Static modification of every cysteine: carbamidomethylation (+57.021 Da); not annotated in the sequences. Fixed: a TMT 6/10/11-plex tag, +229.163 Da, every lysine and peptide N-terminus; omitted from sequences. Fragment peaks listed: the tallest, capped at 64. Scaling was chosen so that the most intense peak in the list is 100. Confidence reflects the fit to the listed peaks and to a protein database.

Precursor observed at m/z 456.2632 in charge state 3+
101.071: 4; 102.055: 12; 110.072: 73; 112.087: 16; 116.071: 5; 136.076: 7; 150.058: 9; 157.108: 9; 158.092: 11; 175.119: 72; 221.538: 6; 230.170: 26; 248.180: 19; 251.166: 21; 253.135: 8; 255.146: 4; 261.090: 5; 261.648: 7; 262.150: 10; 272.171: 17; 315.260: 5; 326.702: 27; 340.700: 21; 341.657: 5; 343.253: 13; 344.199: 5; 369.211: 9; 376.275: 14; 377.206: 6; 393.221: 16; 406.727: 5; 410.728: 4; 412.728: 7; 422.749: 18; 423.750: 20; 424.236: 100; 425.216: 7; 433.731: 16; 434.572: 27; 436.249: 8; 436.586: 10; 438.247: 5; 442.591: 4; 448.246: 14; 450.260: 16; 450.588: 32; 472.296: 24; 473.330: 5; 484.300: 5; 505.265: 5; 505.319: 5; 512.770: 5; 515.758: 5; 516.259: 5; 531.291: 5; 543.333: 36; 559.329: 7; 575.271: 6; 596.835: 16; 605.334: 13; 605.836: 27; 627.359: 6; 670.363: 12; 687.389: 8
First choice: IEAHGELGRR
How sure: 99%
Modified residues: only the fixed ones | Molecular formula: C55[13C]4H100N19[15N]O17 | Monoisotopic mass: 1365.7680 Da | Precursor mass error: -0.2 ppm | Intensity explained: 51% | Cleavages seen: 7 of 9 | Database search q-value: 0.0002 | Species: Oceanidesulfovibrio marinus | Precursor neutral mass: 1365.768 Da
Identified fragments:
102.055 E immonium
110.072 H immonium
112.087 R-NH3 immonium
157.108 y1-H2O
158.092 y1-NH3
175.119 y1
230.170 intact tag
251.166 y4²⁺
315.260 a1
340.700 b4²⁺
343.253 b1
344.199 y6²⁺
369.211 b5²⁺
412.728 y7²⁺
433.731 b6²⁺
448.246 y8²⁺
450.260 p-H2O³⁺
450.588 p-NH3³⁺
472.296 b2
484.300 y4-NH3
512.770 y9²⁺
543.333 b3
596.835 b9²⁺
670.363 y6-NH3
687.389 y6

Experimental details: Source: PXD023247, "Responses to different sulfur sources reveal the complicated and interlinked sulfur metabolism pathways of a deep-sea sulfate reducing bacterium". Species: Oceanidesulfovibrio marinus. Experimental condition: run type: fraction series; strain: CS1; material: cells. Proteolysis was carried out with trypsin. The spectra come from Q Exactive Plus, and fragmentation was by HCD.